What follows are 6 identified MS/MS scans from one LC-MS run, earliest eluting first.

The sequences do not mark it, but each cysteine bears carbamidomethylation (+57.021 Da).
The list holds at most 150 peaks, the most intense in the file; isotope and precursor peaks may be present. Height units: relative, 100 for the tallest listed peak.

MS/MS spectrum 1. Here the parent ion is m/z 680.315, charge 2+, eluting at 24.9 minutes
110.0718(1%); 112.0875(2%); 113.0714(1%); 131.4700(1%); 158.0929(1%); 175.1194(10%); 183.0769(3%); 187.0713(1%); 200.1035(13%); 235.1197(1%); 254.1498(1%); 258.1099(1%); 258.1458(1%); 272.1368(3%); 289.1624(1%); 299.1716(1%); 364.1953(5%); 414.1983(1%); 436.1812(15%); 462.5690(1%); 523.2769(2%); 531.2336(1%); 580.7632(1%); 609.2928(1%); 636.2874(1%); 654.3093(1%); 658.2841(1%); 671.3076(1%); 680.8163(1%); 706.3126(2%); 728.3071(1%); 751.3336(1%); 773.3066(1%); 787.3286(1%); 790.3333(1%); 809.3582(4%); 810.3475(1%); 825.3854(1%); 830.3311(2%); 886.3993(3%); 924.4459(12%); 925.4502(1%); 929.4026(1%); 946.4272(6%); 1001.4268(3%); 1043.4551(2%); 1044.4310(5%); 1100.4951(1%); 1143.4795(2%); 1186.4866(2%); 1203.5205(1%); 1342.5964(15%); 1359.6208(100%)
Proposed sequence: AQVDVGNMPHNR + a sodium ion in place of a proton (+21.982 Da) (site open)
Estimated confidence: 90%
Lower-ranked matches: none
Protein match: Electron transfer flavoprotein subunit alpha (etfA, A0A0B7GWC8)
Fragment annotation: immonium H 110.0718 | immonium R-17 112.0875 | y1-17 158.0929 | y1 175.1194 | b2-17 183.0769 | b2 200.1035 | y2-17 272.1368 | y2 289.1624 | b3 299.1716 | b4 436.1812 | y4 523.2769 | y9^2 531.2336 | y10^2 580.7632 | y11-17^2 636.2874 | y5 654.3093 | precursor-18^2 671.3076 | b7 706.3126 | y6-17 751.3336 | y7 825.3854 | y8 924.4459 | y8 isotope 925.4502 | y9-18 1043.4551 | y9-17 1044.4310 | precursor 1359.6208

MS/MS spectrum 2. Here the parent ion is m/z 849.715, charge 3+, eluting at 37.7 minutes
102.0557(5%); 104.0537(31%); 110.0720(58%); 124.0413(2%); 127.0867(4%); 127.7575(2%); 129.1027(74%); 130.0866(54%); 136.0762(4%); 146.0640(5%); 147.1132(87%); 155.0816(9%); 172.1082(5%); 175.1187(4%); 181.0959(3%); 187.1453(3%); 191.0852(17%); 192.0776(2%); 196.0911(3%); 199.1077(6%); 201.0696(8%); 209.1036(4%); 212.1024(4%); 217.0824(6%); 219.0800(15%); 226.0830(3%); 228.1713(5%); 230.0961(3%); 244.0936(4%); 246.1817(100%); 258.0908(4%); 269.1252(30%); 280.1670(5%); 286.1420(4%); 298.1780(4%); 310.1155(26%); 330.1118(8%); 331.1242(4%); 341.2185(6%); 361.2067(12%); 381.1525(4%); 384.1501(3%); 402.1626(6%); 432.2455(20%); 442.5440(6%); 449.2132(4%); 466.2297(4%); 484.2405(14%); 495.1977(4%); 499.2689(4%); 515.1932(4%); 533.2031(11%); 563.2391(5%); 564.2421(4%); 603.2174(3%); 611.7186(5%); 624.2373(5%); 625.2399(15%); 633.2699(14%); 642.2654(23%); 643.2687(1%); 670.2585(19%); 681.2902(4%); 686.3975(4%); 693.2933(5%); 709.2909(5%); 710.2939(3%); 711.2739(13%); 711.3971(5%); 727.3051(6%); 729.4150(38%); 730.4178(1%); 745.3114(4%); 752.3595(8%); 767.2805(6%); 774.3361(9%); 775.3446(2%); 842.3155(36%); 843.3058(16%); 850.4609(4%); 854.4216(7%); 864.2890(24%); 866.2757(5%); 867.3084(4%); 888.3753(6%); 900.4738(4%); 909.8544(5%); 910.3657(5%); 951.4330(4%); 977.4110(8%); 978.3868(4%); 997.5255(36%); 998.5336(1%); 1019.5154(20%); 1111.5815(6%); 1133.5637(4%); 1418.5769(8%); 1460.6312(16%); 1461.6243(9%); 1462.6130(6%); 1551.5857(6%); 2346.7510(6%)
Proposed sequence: MSENAHGDPCTLTNPGNPTVADVK plus a sodium ion in place of a proton (+21.982 Da), site not determined
Estimated confidence: 90%
Lower-ranked matches: none
Fragment annotation: immonium E 102.0557 | immonium M 104.0537 | immonium H 110.0720 | PG-28 internal 127.0867 | y1-18 129.1027 | y1-17 130.0866 | y1 147.1132 | PG internal 155.0816 | PT-18 internal 181.0959 | a2 191.0852 | PT internal 199.1077 | b2-18 201.0696 | AH internal 209.1036 | NP internal 212.1024 | SE internal 217.0824 | b2 219.0800 | EN-18 internal 226.0830 | y2-18 228.1713 | PC-28 internal 230.0961 | EN internal 244.0936 | y2 246.1817 | PC internal 258.0908 | NPG internal 269.1252 | PTV-18 internal 280.1670 | VAD internal 286.1420 | PTV internal 298.1780 | b3-18 330.1118 | SEN internal 331.1242 | y3 361.2067 | SENA internal 402.1626 | y4 432.2455 | PTVAD internal 484.2405 | y10^2 499.2689 | b5-18 515.1932 | b5 533.2031 | b11^2 611.7186 | a6 642.2654 | a6 isotope 643.2687 | b6 670.2585 | y7-18 711.3971 | y7 729.4150 | y7 isotope 730.4178 | b14-17^2 767.2805 | b8 864.2890 | y9 900.4738 | b17^2 909.8544 | y10 997.5255 | y10 isotope 998.5336 | y11 1111.5815

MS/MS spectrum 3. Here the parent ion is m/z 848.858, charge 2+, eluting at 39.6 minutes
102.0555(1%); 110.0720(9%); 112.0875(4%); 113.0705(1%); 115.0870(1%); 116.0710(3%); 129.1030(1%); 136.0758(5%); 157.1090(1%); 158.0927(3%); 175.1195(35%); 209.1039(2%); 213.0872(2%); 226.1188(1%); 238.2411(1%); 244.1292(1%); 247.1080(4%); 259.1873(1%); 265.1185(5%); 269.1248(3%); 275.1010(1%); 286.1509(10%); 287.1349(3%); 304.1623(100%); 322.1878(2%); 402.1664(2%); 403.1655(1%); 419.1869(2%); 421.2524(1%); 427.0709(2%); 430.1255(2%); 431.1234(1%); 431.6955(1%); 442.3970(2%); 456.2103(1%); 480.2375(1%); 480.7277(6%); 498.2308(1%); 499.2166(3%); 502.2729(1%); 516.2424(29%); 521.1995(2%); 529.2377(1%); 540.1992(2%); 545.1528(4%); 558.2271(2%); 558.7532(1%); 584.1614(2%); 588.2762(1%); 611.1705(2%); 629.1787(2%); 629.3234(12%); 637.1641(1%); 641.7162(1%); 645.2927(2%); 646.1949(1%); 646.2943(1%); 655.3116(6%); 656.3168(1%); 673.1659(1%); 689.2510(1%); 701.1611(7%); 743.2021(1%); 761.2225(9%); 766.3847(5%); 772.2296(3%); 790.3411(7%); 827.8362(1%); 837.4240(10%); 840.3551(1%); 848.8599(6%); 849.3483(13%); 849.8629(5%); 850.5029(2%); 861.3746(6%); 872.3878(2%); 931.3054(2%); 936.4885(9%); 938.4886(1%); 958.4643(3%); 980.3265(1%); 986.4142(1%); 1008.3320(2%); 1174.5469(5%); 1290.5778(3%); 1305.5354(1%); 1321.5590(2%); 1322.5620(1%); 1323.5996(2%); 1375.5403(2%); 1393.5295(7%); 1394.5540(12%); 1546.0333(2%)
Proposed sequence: EYDDTDVAHLPDER plus a sodium ion in place of a proton (+21.982 Da), site not determined
Estimated confidence: 90%
Lower-ranked matches: none
Protein match: Cytochrome C oxidase subunit II (cfpA, A0A0B7GZM6)
Fragment annotation: immonium E 102.0555 | immonium H 110.0720 | immonium R-17 112.0875 | immonium Y 136.0758 | y1-18 157.1090 | y1-17 158.0927 | y1 175.1195 | AH internal 209.1039 | PD internal 213.0872 | y2-18 286.1509 | y2-17 287.1349 | y2 304.1623 | AHL internal 322.1878 | y3-17 402.1664 | y3 419.1869 | b3 430.1255 | y4-18 498.2308 | y4-17 499.2166 | y4 516.2424 | b4 545.1528 | y5 629.3234 | b5 646.1949 | b6-18 743.2021 | b6 761.2225 | y6 766.3847 | y7 837.4240 | precursor-17^2 840.3551 | precursor^2 848.8599 | y8 936.4885 | b12-18 1375.5403

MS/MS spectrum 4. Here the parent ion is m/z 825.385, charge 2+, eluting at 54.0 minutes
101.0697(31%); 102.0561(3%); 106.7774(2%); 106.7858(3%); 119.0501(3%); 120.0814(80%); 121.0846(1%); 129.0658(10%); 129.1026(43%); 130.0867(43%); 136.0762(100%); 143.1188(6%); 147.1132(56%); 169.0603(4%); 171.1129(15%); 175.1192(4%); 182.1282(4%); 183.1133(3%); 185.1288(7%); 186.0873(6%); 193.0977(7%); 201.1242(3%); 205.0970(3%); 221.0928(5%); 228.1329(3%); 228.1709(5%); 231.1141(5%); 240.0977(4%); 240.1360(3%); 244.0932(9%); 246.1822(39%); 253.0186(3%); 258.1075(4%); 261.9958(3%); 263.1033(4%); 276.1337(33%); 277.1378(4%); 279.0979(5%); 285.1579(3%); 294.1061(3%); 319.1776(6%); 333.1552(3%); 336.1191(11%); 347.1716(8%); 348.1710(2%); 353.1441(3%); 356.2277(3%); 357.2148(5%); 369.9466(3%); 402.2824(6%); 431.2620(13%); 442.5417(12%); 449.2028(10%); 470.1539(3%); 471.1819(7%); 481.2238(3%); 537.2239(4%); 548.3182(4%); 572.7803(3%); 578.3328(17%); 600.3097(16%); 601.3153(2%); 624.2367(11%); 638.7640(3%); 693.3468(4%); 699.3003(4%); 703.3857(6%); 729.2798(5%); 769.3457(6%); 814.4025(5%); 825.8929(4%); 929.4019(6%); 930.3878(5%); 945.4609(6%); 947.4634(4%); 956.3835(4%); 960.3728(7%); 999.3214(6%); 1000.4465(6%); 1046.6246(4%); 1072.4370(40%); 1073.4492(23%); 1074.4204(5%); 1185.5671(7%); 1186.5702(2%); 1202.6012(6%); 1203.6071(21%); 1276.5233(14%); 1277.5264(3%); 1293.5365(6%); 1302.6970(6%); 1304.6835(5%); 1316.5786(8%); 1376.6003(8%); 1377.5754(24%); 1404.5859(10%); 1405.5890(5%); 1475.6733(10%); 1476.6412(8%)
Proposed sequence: IGYDQQMVDFGQVK and a sodium ion in place of a proton (+21.982 Da), position not fixed by the fragments
Estimated confidence: 90%
Lower-ranked matches: none
Protein match: (R)-2-hydroxyglutaryl-CoA dehydratase subunit beta (hgdB, A0A0B7GRP3)
Fragment annotation: immonium Q 101.0697 | immonium F 120.0814 | immonium F isotope 121.0846 | y1-18 129.1026 | y1-17 130.0867 | immonium Y 136.0762 | a2 143.1188 | y1 147.1132 | b2 171.1129 | GQ internal 186.0873 | GY-28 internal 193.0977 | FG internal 205.0970 | GY internal 221.0928 | QV internal 228.1329 | y2-18 228.1709 | MV internal 231.1141 | DQ internal 244.0932 | y2 246.1822 | YD internal 279.0979 | GQV internal 285.1579 | FGQ internal 333.1552 | GYD internal 336.1191 | y3-18 356.2277 | y3-17 357.2148 | y4 431.2620 | b4 449.2028 | y5 578.3328 | y7 814.4025 | y8 945.4609 | b9 1072.4370 | b9 isotope 1073.4492 | b11 1276.5233 | b11 isotope 1277.5264 | y11 1316.5786 | a12 1376.6003 | b12 1404.5859 | b12 isotope 1405.5890

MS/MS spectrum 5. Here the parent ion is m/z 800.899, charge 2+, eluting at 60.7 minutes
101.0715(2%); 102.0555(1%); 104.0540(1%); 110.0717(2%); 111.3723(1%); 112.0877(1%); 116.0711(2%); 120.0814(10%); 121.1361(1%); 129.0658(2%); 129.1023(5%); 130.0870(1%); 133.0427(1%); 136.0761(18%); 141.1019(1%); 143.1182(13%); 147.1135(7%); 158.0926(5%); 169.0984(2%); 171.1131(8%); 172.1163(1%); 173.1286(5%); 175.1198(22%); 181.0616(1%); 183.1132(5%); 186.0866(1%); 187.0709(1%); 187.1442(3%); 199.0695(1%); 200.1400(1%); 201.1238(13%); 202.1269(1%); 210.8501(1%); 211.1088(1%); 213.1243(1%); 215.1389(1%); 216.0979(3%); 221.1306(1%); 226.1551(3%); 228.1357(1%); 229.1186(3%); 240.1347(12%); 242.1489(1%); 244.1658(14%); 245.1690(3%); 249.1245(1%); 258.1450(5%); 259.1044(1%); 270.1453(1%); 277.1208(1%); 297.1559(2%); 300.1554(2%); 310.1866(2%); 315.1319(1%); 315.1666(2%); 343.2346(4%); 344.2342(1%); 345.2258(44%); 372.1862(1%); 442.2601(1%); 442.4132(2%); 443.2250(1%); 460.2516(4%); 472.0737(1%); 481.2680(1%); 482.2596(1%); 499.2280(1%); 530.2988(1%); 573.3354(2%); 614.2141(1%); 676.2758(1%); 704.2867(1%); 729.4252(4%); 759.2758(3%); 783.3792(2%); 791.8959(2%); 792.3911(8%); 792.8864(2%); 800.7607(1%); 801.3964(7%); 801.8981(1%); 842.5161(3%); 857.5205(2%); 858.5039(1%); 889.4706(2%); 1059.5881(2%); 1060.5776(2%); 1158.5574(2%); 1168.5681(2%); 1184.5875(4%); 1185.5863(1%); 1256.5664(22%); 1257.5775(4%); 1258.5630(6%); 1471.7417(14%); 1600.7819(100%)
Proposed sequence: EVYSEEIGVLDGIR plus a sodium ion in place of a proton (+21.982 Da), site not determined
Estimated confidence: 90%
Lower-ranked matches: none
Fragment annotation: a1 102.0555 | immonium R-17 112.0877 | immonium Y 136.0761 | y1-17 158.0926 | y1 175.1198 | a2 201.1238 | a2 isotope 202.1269 | b2-18 211.1088 | b2 229.1186 | EIG internal 300.1554 | y3 345.2258 | y4-17 443.2250 | y4 460.2516 | y5 573.3354 | y7 729.4252 | b6 759.2758 | precursor-18^2 791.8959 | y8 842.5161 | b11 1256.5664 | b11 isotope 1257.5775 | y13 1471.7417 | precursor 1600.7819

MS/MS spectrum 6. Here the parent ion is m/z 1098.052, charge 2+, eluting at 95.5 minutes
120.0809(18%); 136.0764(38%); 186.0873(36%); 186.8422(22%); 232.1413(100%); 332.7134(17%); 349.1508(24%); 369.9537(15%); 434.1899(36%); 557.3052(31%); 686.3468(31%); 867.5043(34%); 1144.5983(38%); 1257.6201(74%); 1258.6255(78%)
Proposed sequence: ANYFLESILETLDEPLN(+0.98)GR
Estimated confidence: 90%
Lower-ranked matches: none
Calculated monoisotopic mass: 2194.0794 Da | Explained intensity: 47%
Fragment annotation: immonium F 120.0809 | immonium Y 136.0764 | b2 186.0873 | y2 232.1413 | b3 349.1508 | y5 557.3052 | y6 686.3468

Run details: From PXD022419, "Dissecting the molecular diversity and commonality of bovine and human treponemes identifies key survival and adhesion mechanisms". Sample conditions: material: cell pellet. Digested with trypsin. Measurements were performed with Q Exactive as the instrument.